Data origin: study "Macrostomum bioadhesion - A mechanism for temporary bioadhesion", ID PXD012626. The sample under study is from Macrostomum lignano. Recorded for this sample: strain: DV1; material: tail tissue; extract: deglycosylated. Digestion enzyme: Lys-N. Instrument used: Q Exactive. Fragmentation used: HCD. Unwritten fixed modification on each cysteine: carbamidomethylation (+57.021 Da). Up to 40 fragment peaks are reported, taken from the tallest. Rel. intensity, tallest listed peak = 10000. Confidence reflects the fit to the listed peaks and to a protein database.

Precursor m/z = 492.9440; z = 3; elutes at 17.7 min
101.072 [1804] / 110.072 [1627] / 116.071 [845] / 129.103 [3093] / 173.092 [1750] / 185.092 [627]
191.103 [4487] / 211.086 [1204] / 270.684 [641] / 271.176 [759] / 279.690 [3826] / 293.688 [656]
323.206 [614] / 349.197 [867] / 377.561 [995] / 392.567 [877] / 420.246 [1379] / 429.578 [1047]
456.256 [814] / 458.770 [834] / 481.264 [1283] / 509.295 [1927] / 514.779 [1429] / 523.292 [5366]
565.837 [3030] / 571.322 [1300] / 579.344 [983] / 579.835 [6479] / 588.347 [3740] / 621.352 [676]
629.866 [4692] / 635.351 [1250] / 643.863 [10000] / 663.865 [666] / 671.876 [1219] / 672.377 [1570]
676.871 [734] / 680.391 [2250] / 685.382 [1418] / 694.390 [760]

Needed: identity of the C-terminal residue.
It is alanine (A).

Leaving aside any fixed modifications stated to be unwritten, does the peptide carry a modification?
No, none.

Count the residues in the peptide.
The peptide is 13 residues long.

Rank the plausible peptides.
- KRSTISSREIQTA: very strong, 99%

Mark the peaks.
101.072 Q immonium; 173.092 y2-H2O; 191.103 y2; 293.688 b5^2+; 456.256 b4-NH3; 458.770 b8^2+; 514.779 b9-NH3^2+; 523.292 b9^2+; 571.322 b10-NH3^2+; 579.835 b10^2+; 635.351 b11-NH3^2+; 643.863 b11^2+; 685.382 b12-H2O^2+; 694.390 b12^2+

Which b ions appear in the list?
b5, b8, b9, b10, b11 and b12.